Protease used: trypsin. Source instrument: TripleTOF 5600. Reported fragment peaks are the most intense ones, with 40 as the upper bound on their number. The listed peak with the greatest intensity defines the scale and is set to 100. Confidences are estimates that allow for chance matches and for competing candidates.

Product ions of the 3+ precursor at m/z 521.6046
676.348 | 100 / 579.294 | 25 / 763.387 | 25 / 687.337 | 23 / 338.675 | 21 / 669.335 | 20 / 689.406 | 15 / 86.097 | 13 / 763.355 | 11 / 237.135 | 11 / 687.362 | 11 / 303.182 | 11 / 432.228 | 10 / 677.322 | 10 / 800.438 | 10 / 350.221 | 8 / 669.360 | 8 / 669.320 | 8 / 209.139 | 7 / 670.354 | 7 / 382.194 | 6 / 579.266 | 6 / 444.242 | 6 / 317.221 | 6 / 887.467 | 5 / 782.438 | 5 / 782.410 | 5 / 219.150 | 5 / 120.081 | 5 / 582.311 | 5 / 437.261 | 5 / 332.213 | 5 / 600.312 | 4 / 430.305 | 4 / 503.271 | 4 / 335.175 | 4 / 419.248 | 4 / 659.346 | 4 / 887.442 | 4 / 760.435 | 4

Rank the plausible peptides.
HVISYSLSPFEQR - 0.99

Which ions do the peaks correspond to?
Imm-L/I 86.097, Imm-F 120.081, a2 209.139, b2 237.135, y2 303.182, b3-H2O 332.213, b6-H2O^2 335.175, y5^2 338.675, b3 350.221, y6^2 382.194, b4-H2O 419.248, y3 432.228, b4 437.261, b8^2 444.242, y4 579.294, b5-H2O 582.311, b5 600.312, b6-H2O 669.335, y5 676.348, b6 687.337, y6 763.387, b7-H2O 782.410, b7 800.438, b8 887.467